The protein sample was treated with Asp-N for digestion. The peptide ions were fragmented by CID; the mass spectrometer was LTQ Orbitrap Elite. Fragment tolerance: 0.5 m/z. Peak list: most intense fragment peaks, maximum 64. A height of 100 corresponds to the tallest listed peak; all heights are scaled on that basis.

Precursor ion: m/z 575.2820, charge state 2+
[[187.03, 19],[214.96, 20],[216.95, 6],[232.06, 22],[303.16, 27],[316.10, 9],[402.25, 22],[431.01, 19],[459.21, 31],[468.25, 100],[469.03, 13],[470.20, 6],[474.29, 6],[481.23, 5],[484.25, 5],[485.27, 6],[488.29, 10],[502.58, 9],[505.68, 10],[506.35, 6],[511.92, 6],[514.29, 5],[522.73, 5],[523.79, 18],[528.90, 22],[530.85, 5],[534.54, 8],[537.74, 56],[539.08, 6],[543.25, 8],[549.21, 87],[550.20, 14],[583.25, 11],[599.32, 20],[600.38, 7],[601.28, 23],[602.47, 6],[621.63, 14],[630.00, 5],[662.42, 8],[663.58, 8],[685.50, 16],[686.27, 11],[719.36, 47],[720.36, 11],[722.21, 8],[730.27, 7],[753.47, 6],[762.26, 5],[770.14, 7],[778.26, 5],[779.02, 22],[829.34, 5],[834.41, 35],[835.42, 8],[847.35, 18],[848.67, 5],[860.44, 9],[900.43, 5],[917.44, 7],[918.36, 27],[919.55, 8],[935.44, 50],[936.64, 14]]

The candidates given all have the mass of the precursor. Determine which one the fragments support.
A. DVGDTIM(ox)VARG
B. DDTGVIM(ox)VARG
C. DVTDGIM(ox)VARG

Result: C, DVTDGIM(ox)VARG.

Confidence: 99%
Identified fragments: 232.06 = y2, 303.16 = y3, 402.25 = y4, 549.21 = y5, 662.42 = y6, 719.36 = y7, 834.41 = y8, 935.44 = y9, 468.25 = y9++, 214.96 = b2, 316.10 = b3, 431.01 = b4, 488.29 = b5, 601.28 = b6, 847.35 = b8, 918.36 = b9, 537.74 = b10++, 917.44 = y9-H2O, 459.21 = y9-H2O++, 583.25 = b6-H2O, 730.27 = b7-H2O, 829.34 = b8-H2O, 900.43 = b9-H2O, 187.03 = a2, 550.20 = y5 iso1, 602.47 = b6 iso1, 720.36 = y7 iso1, 835.42 = y8 iso1, 919.55 = b9 iso1, 936.64 = y9 iso1